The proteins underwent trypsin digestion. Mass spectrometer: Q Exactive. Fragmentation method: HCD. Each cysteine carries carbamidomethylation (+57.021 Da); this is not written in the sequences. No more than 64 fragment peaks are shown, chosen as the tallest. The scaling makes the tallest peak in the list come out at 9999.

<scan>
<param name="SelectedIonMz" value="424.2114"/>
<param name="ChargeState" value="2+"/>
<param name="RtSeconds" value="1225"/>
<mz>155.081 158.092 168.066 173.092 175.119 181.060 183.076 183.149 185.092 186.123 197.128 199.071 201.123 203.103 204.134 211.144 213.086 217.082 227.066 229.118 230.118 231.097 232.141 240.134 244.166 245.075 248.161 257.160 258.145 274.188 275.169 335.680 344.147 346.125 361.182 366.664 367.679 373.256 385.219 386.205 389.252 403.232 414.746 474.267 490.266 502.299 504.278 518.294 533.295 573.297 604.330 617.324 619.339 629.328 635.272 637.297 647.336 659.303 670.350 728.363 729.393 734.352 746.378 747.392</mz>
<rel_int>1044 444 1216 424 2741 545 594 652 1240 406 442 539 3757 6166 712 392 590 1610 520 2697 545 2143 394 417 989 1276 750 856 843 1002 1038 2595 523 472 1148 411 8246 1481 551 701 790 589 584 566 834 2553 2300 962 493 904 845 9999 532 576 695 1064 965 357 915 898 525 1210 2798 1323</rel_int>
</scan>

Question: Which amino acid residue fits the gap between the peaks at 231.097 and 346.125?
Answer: The two peaks differ by 115.028; this matches aspartate (D), residue mass 115.027.

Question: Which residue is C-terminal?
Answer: It is arginine (R).

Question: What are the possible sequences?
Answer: TEDEVVR [high, 99%]

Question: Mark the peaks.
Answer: 158.092 y1-NH3; 175.119 y1; 203.103 a2; 213.086 b2-H2O; 231.097 b2; 257.160 y2-NH3; 274.188 y2; 344.147 int(DEV); 346.125 b3; 373.256 y3; 502.299 y4; 617.324 y5; 728.363 y6-H2O

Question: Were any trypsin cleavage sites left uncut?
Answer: It has none.